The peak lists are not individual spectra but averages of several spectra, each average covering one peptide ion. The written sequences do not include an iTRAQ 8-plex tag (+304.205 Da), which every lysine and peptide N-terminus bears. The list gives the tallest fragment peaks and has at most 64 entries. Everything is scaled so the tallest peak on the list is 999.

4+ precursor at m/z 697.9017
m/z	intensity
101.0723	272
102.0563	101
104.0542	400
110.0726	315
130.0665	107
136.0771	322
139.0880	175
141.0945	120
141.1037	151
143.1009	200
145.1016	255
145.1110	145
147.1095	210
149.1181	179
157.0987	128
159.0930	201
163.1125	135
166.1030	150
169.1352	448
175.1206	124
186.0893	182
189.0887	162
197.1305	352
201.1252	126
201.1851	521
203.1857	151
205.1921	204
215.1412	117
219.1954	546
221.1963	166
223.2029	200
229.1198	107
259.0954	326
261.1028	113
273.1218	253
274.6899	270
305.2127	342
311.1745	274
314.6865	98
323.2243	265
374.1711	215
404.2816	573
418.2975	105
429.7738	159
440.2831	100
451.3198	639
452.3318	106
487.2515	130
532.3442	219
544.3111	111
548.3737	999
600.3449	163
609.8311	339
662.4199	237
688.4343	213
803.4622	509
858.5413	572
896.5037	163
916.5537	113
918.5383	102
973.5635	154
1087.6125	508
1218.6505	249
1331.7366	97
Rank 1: VQGVDLGNMIITSGQIPVNPK
Match confidence: 99%
Modified residues: only the fixed ones; Elemental formula: C109[13C]14H210N32[15N]2O36S; Matched intensity: 46%
Fragment matches:
y2 548.37
y1 451.32
b1 404.28
y5 858.54
b5 803.46
b8 1087.61
immonium M 104.05
cleaved tag 305.21
int PVN 311.17
immonium Q 101.07
y2^2 274.69
int SGQ 273.12
b9 1218.65
y3 662.42
b2 532.34
int TSGQ 374.17
b4 688.43
y5^2 429.77
b7 973.56
b6 916.55
b10 1331.74

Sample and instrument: Species sampled: Escherichia coli. Fragmentation: HCD.